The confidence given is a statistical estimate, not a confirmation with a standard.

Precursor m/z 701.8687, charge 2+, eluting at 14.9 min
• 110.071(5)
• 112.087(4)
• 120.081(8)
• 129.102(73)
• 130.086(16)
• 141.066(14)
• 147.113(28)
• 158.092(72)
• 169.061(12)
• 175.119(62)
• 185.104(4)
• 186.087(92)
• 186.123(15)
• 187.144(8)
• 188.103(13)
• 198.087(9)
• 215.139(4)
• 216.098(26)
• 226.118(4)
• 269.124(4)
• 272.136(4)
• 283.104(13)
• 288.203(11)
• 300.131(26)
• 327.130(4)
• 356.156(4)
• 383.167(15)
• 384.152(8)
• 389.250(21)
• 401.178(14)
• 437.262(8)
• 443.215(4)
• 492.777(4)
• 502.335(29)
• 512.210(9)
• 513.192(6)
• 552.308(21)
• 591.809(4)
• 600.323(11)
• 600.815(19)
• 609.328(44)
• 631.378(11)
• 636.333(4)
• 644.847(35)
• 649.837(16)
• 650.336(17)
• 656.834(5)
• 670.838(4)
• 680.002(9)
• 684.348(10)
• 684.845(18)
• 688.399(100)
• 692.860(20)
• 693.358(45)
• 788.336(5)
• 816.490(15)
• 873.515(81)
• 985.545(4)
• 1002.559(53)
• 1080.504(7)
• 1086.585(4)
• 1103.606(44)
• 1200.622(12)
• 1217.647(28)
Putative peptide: NANTEGKGEITIR
Reliability: 0.99
Other candidates: none
Modifications: none
Molecular formula: C57H99N19O22
Theoretical neutral mass: 1401.7212 Da
Matched intensity: 79%
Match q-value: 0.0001
Source protein: Type II secretion system protein E (Cthe_1339, A3DF42)
Protein's organism: Acetivibrio thermocellus
Ions assigned: 112.087: imm. R-NH3, 158.092: a2, 169.061: b2-NH3, 175.119: y1, 186.087: b2, 186.123: int(GK), 187.144: int(IT-CO), 188.103: int(NT-CO), 198.087: int(NT-H2O), 215.139: int(IT), 216.098: int(NT), 272.136: a3, 283.104: b3-NH3, 288.203: y2, 300.131: b3, 383.167: b4-H2O, 384.152: b4-NH3, 389.250: y3, 401.178: b4, 437.262: y8^2, 492.777: y9-H2O^2, 502.335: y4, 512.210: b5-H2O, 513.192: b5-NH3, 552.308: y10^2, 600.323: y11-H2O^2, 600.815: y11-NH3^2, 609.328: y11^2, 631.378: y5, 636.333: y12-NH3^2, 644.847: y12^2, 688.399: y6, 692.860: precursor-H2O^2, 693.358: precursor-NH3^2, 816.490: y7, 873.515: y8, 1002.559: y9, 1086.585: y10-NH3, 1103.606: y10, 1200.622: y11-NH3, 1217.647: y11

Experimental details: Conditions of this sample: organism: SEM1b microbial consortium (Ruminiclostridium thermocellum, Coprothermobacter proteolyticus, Methanothermobacter thermautotrophicus and others); material: cells from culture; medium: spruce cellulose medium; time: 23 h. Digest: trypsin. How were the spectra acquired? On Q Exactive, using HCD.